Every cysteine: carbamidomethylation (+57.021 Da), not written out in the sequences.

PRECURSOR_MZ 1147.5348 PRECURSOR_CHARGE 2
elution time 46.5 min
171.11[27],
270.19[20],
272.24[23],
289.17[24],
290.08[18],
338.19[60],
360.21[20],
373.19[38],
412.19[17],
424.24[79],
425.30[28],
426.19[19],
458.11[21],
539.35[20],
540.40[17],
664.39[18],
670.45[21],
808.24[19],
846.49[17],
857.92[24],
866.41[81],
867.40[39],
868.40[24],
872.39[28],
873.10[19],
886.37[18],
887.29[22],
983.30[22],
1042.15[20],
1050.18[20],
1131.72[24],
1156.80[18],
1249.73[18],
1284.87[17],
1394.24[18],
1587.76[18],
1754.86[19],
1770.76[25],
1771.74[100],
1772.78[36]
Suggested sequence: YIM(ox)VPSGN(deam)MGVFDPTEIHNR
Reliability: moderate
Precursor neutral mass: 2293.055 Da
Peak annotations:
y2: 289.17
b3: 424.24
b3 iso1: 425.30
y3: 426.19
y4: 539.35
y7: 866.41
y7 iso1: 867.40
y16 2+: 886.37
y14: 1587.76
y16-NH3: 1754.86
y16: 1771.74
y16 iso1: 1772.78

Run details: Species listed for the study: Homo sapiens and Human coronavirus OC43. The study maps the subcellular location of human proteins by immuno-capture of organelles and subcellular structures from HEK293 cells carrying CRISPR-introduced endogenous tags, followed by mass spectrometry. It also profiles how protein localization changes after infection with coronavirus OC43. A centrifugation-based nuclear/organelle/cytosol fractionation complements the immunoprecipitations. Sample conditions: strain: HEK293; material: cells. The protease here was trypsin. The spectra come from Orbitrap Fusion Lumos, and fragmentation was by HCD. Low-resolution MS/MS; allow 0.5 m/z on fragment masses.